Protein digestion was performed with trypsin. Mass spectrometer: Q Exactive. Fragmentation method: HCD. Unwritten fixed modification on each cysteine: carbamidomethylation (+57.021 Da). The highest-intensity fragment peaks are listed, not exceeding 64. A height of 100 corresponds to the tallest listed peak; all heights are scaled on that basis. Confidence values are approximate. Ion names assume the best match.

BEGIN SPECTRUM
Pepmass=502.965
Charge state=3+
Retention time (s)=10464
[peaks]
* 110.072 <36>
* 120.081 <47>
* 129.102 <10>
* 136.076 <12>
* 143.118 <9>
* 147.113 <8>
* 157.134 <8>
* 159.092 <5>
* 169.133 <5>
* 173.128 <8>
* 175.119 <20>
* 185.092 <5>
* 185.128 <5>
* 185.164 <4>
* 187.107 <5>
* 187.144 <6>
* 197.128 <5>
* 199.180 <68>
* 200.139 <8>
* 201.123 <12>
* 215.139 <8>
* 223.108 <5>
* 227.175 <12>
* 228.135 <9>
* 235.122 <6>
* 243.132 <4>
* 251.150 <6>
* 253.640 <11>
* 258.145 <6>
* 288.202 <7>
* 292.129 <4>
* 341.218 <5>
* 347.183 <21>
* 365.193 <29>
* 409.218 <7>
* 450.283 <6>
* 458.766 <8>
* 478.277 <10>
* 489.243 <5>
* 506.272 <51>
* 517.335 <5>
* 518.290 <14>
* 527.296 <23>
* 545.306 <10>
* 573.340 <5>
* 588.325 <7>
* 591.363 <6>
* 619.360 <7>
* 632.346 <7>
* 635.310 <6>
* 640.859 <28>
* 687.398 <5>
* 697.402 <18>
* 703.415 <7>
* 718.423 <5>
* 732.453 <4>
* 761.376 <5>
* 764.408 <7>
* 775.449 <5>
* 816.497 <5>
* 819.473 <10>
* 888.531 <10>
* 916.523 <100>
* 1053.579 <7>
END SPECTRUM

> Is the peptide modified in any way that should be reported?
No, there is none to report.

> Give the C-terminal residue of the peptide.
Arginine (R)

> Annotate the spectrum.
175.119  y1 +R
409.218  y3 +SF
506.272  y4 +P
253.640  y4²⁺
619.360  y5 +L
819.473  y7 +SL
916.523  y8 +P
458.766  y8²⁺
1053.579  y9 +H
527.296  y9²⁺
640.859  y11²⁺ +NI
697.402  y12²⁺ +I
227.175  b2 +LI
341.218  b3 +N
591.363  b5 +IH
775.449  b7 +PS
888.531  b8 +L
489.243  y4-NH3
518.290  y9-H2O²⁺
632.346  y11-NH3²⁺
199.180  a2
173.128  internal SL-CO
185.092  internal PS
200.139  internal IN-CO
201.123  internal SL
228.135  internal IN
251.150  internal IH
365.193  internal NIH
478.277  internal INIH
110.072  imm H
120.081  imm F

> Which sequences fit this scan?
  LINIHPSLLPSFR [0.99]